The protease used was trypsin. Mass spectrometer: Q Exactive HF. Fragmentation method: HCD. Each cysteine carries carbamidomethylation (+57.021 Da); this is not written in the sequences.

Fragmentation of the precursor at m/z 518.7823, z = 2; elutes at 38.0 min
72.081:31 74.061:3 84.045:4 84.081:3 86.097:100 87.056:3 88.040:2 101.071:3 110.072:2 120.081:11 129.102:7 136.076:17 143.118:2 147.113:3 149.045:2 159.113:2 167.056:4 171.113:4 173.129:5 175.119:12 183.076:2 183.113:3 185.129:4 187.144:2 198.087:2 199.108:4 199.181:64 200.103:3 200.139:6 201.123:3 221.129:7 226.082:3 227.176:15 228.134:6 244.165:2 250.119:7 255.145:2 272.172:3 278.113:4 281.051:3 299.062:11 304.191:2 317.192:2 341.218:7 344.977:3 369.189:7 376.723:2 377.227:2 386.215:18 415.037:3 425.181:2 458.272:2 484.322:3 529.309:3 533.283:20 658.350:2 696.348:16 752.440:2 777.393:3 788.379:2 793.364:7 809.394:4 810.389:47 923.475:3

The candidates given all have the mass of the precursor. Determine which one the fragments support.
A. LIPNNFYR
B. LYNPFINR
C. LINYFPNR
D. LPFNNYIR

Option: C; peptide: LINYFPNR. Matched b and y ions stand at 4 for A, 2 for B, 8 for C and 2 for D.

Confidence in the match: 0.98
Peaks accounted for:
- 86.097: imm. L/I
- 87.056: imm. N
- 120.081: imm. F
- 136.076: imm. Y
- 175.119: y1
- 199.181: a2
- 200.139: internal IN-CO
- 227.176: b2
- 228.134: internal IN
- 250.119: internal NY-CO
- 278.113: internal NY
- 341.218: b3
- 369.189: y3-NH3
- 386.215: y3
- 425.181: internal NYF
- 533.283: y4
- 696.348: y5
- 793.364: y6-NH3
- 810.389: y6
- 923.475: y7